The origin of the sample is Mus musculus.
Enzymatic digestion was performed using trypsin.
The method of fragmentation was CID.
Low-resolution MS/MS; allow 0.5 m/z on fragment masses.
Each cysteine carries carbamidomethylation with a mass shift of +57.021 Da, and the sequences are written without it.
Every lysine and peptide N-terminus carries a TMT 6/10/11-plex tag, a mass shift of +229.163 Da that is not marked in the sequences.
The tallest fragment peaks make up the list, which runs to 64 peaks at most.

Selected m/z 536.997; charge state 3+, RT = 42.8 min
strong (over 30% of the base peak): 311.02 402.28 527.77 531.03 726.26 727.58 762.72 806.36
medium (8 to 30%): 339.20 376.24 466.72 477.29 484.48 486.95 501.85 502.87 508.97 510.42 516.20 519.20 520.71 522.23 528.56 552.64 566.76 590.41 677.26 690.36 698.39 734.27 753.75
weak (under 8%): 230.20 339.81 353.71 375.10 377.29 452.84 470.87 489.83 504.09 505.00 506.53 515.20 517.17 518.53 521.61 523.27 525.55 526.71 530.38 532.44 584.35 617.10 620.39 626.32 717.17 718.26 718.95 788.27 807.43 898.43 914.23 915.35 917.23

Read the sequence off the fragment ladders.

Since the precursor at m/z 536.997 has charge 3+, its neutral mass is 1607.969 Da.

y-ion ladder, read starting at the C-terminus, from H2O plus a proton (19.018):
y1 376.24: +357.22 = K(+229.16)
y2 477.29: +101.05 = T
y3 590.41: +113.12 = L/I
y4 677.26: +86.85 = S
y5 806.36: +129.10 = E
Difference between MH+ and the last y ion: 802.62 = a stretch of undetermined residues

So far the sequence reads (802.62 Da)ESLTK, with masses in place of the unread parts. L = Leu or Ile.

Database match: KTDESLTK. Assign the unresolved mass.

(+229.16)-K(+229.16)TD accounts for the 802.62 gap (calc. 802.495).
Whole peptide: calculated 1607.970 Da, measured 1607.969.

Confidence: 99%
Fragment matches: 339.20 (y4++), 376.24 (y1), 377.29 (y1 isotope), 402.28 (b3++), 466.72 (b4++), 477.29 (y2), 502.87 (y7-H2O++), 510.42 (b5++), 531.03 (p-H2O+++), 566.76 (b6++), 590.41 (y3), 677.26 (y4), 806.36 (y5), 807.43 (y5 isotope)